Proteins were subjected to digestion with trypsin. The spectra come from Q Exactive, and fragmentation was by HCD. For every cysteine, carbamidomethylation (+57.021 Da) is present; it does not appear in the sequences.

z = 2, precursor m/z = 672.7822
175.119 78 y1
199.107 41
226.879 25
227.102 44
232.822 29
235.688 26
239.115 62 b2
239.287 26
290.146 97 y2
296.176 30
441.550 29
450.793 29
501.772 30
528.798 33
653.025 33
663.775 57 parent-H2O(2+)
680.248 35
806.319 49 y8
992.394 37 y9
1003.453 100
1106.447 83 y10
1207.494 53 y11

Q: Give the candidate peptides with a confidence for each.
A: HTNWAGTDGDDR 0.99

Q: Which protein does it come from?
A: Porin (aq_1862, O67714), residues 284 to 295.

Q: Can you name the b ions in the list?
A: b2.